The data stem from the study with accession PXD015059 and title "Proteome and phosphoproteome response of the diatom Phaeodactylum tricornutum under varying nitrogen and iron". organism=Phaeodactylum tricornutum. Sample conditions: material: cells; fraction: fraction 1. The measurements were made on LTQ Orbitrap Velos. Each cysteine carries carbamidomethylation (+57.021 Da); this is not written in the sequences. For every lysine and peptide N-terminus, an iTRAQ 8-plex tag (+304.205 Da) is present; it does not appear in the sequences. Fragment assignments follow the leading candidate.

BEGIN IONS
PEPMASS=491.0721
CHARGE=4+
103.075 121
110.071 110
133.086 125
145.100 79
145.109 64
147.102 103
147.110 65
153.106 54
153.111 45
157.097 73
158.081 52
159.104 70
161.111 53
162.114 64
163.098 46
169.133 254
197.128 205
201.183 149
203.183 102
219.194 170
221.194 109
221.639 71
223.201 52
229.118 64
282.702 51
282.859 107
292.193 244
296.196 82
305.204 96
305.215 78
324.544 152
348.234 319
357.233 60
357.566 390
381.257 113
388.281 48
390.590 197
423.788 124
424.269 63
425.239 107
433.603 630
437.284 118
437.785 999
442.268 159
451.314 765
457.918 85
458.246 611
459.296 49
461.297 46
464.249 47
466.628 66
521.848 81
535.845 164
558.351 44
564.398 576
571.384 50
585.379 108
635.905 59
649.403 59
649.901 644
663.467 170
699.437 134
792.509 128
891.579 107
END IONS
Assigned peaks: imm. H = 110.071, int PV-CO = 169.133, int PV = 197.128, b1 2+ = 221.639, int VE = 229.118, y2 2+ = 282.702, b2 3+ = 292.193, int PVV = 296.196, tag ion = 305.215, b3 3+ = 324.544, b4 3+ = 357.566, b5 3+ = 390.590, int PVVE = 425.239, b6 3+ = 433.603, y5-H2O 2+ = 437.284, b2 2+ = 437.785, b1 = 442.268, y1 = 451.314, b7 3+ = 466.628, b4 2+ = 535.845, y2 = 564.398, b5 2+ = 585.379, b6 2+ = 649.901, y3 = 663.467, b7 2+ = 699.437, y4 = 792.509, y5 = 891.579
ID: HKPVVEVLK
Certainty: confident
Modifications: only the fixed ones
Calculated mass: 1960.2601 Da
Explained intensity: 65%
Bonds covered: 8 of 8
Order not fixed by the main ion series: none